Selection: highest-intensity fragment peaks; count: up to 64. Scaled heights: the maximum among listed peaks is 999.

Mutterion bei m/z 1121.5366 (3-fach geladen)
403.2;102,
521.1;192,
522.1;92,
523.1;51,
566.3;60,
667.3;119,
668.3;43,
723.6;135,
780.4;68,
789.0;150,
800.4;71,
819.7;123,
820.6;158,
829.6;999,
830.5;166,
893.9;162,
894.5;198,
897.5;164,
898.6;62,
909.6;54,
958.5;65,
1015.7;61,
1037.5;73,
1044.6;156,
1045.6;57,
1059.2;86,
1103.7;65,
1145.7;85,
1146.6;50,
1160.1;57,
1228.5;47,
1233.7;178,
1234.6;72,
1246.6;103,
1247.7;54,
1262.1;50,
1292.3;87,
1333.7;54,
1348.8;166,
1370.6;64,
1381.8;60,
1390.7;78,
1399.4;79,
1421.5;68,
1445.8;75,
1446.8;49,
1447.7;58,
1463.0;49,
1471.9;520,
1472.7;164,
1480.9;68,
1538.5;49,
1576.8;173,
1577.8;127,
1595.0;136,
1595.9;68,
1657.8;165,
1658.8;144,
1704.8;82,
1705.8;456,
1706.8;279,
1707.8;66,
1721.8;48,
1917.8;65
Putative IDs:
#1 (tmtpro)-SYNN(deam)IFTTSNEEPDPDPVQELTYDLR (tentative)
#2 (tmtpro)-SYN(deam)NIFTTSNEEPDPDPVQELTYDLR (tentative)
From protein: WD repeat-containing protein 11 (WDR11, Q9BZH6)
Organism: Homo sapiens
Marked peaks, assuming the first:
829.6,y14²⁺
1471.9,b23-H2O²⁺
1705.8,b12
1706.8,b12 isotope
1233.7,y10
1576.8,b11
1348.8,y11 or b21²⁺
1657.8,y14
897.5,b5
893.9,y15²⁺
820.6,y14-H2O²⁺
1044.6,b6
789.0,b11²⁺
1658.8,y14 isotope
1595.0,b25²⁺
723.6,y12²⁺
1577.8,b11 isotope
667.3,y5
1246.6,b8
403.2,y3
1292.3,b20²⁺
1059.2,y18²⁺
1145.7,b7
1399.4,b22²⁺
1445.8,y12
1037.5,y8
1234.6,y10 isotope
780.4,y6
1480.9,b23²⁺
958.5,y16²⁺
1917.8,b14
898.6,b5 isotope
1015.7,y17²⁺
566.3,y4
1447.7,b10
1045.6,b6 isotope
1160.1,y20²⁺
1247.7,b8 isotope
909.6,y7
1333.7,b9
1146.6,b7 isotope
1446.8,y12 isotope
1538.5,b24²⁺
668.3,y5 isotope

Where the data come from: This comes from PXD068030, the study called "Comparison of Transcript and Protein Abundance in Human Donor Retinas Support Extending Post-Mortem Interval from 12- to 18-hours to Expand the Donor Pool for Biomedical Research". Sample: Homo sapiens. Experimental condition: material: retina (macular punch inferior to fovea); mixed in multiplex: post-mortem interval 12 h and 18 h, 7 donors; fraction: high pH fraction 20% acetonitrile. Digestion was done with trypsin. Fragmentation was carried out by CID, with Orbitrap Eclipse as the instrument. Fragment m/z values are accurate only to about 0.5.